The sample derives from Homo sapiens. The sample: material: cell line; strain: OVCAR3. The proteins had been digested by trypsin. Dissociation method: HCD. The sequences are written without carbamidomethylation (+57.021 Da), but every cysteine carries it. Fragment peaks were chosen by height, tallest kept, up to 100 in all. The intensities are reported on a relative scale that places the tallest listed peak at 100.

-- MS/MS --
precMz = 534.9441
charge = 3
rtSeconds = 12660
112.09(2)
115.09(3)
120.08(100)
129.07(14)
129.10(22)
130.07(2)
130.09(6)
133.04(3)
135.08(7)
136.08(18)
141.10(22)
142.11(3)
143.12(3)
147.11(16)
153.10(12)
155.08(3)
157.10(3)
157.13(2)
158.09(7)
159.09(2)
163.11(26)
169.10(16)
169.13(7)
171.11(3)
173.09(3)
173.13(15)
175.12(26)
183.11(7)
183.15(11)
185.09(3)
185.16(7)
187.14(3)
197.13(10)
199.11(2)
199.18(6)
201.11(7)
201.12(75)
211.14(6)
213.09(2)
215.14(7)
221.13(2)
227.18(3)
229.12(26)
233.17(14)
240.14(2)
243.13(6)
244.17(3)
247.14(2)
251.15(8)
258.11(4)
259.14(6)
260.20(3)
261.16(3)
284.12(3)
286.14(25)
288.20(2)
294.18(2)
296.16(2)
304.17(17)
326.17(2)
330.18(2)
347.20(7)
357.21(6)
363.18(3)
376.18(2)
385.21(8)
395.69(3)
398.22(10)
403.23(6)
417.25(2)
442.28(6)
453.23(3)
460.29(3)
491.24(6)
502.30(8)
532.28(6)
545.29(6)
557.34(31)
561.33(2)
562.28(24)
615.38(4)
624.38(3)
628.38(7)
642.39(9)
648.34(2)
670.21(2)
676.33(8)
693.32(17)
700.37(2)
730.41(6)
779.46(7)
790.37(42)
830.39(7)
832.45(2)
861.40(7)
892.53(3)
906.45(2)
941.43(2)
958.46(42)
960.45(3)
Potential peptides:
* DLGVFIPAPMAQGMR [firm, 99%]
Error: +2.9 ppm
Share of listed intensity explained: 58%
Protein match: Eukaryotic translation initiation factor 4 gamma 2 (EIF4G2, P78344)
Protein positions: 333-347
Protein's organism: Homo sapiens
Measured neutral mass: 1601.810 Da
Order taken from the database: D1-L2, G13-M14
Fragment annotation: [(112.09, "imm. R-NH3"), (120.08, "imm. F"), (129.10, "internal-GV-CO"), (141.10, "internal-PA-CO"), (143.12, "internal-LG-CO"), (157.10, "internal-GV"), (158.09, "y1-NH3"), (169.10, "internal-PA"), (171.11, "internal-LG"), (175.12, "y1"), (183.15, "internal-IP-CO"), (201.12, "a2"), (211.14, "internal-IP"), (229.12, "b2"), (233.17, "internal-FI-CO"), (247.14, "internal-VF"), (261.16, "internal-FI"), (286.14, "b3"), (304.17, "internal-GVF"), (357.21, "a4"), (363.18, "y3"), (385.21, "b4"), (395.69, "y7++"), (491.24, "y4"), (532.28, "b5"), (562.28, "y5"), (693.32, "y6"), (790.37, "y7"), (861.40, "y8"), (941.43, "y9-NH3"), (958.46, "y9")]